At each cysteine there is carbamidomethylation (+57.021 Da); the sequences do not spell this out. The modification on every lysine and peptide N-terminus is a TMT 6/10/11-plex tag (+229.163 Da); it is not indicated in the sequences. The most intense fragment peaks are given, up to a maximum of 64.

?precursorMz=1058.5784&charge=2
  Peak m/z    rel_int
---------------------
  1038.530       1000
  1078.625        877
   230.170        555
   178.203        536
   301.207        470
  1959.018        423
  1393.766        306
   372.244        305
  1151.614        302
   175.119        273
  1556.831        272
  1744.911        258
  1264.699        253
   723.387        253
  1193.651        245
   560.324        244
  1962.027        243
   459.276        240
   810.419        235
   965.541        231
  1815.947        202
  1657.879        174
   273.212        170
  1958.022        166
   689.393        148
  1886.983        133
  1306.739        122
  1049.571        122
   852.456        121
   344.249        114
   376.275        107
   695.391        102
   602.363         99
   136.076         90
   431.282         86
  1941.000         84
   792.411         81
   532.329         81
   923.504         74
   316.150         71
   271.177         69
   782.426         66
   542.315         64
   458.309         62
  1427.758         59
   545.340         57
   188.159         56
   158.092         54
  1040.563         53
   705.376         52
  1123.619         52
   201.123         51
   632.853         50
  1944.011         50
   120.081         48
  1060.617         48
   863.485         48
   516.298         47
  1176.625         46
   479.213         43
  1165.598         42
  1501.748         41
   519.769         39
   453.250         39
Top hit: AASTYSLDILYSGSGILR - 0.99
Mass error: +0.4 ppm; Backbone bonds with an ion: 15 of 17; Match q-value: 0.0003; Protein: Microsomal triglyceride transfer protein large subunit (Mttp, O08601); Location: 626-643; Protein's organism: Mus musculus
Marked peaks: 1038.530: b8, 1078.625: y10, 230.170: whole tag, 301.207: b1, 1393.766: y13, 372.244: b2, 1151.614: b9, 175.119: y1, 1556.831: y14, 1744.911: y16, 1264.699: b10, 723.387: b5, 1193.651: y11, 560.324: b4, 459.276: b3, 810.419: b6, 965.541: y9, 1815.947: y17, 1657.879: y15, 273.212: a1, 689.393: y7, 1306.739: y12, 1049.571: precursor-H2O^2, 852.456: y8, 344.249: a2, 695.391: a5, 602.363: y6, 136.076: imm Y, 431.282: a3, 792.411: b6-H2O, 532.329: a4, 923.504: b7, 316.150: internal-SLD, 271.177: y2-NH3, 782.426: a6, 542.315: b4-H2O, 458.309: y4, 1427.758: b11, 545.340: y5, 158.092: y1-NH3, 705.376: b5-H2O, 1123.619: a9, 201.123: internal-SL, 1060.617: y10-H2O, 1176.625: y11-NH3, 479.213: internal-YSLD

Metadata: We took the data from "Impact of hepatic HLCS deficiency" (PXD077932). Sample source (organism): Mus musculus. Recorded for this sample: run type: fraction series; material: liver; genotype: Hlcs floxed; time: 24 h fasted; tmt mix: eGFP-injected control and iCre-injected Hlcs liver knockout; fraction: 9. The peptides come from proteins digested with trypsin. MS instrument: Orbitrap Fusion Lumos | fragmentation: HCD.